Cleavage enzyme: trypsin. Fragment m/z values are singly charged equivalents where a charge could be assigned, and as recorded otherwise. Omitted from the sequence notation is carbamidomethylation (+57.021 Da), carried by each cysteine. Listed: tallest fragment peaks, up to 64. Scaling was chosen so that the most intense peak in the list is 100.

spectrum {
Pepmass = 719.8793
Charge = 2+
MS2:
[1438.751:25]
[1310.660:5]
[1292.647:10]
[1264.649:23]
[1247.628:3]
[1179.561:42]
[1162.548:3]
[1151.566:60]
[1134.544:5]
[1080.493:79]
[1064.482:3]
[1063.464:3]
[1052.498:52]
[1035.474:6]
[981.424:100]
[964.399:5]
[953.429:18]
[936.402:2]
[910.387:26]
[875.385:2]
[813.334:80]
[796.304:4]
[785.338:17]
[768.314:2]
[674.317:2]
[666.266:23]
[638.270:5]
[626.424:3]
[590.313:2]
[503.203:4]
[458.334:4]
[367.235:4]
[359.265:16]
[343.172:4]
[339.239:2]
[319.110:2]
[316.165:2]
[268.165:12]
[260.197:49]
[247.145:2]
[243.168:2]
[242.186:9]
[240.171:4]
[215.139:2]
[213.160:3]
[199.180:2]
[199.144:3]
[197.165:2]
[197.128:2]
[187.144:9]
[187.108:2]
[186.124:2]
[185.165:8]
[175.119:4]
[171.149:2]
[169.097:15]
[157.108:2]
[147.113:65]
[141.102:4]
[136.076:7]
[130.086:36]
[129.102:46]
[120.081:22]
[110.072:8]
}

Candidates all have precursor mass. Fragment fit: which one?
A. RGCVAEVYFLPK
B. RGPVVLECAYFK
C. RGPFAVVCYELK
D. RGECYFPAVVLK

Chosen: D (RGECYFPAVVLK). Matching the b and y ions to the spectrum gives 2 for A, 2 for B, 4 for C and 14 for D.

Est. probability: 99%
Peak identities:
120.081,Imm-F
129.102,y(1)-H2O+
130.086,y(1)-NH3+
136.076,Imm-Y
141.102,int(PA-CO)
147.113,y(1)+
169.097,int(PA)
171.149,int(VV-CO)
185.165,int(VL-CO)
199.144,int(VV)
213.160,int(VL)
242.186,y(2)-H2O+
243.168,y(2)-NH3+
260.197,y(2)+
268.165,int(PAV)
316.165,int(FPA)
343.172,b(3)+
359.265,y(3)+
367.235,int(PAVV)
458.334,y(4)+
503.203,b(4)+
626.424,y(6)+
638.270,a(5)+
666.266,b(5)+
785.338,a(6)+
796.304,b(6)-NH3+
813.334,b(6)+
910.387,b(7)+
953.429,a(8)+
964.399,b(8)-NH3+
981.424,b(8)+
1052.498,a(9)+
1063.464,b(9)-NH3+
1080.493,b(9)+
1151.566,a(10)+
1179.561,b(10)+
1264.649,y(11)-H2O+
1292.647,b(11)+
1438.751,prec+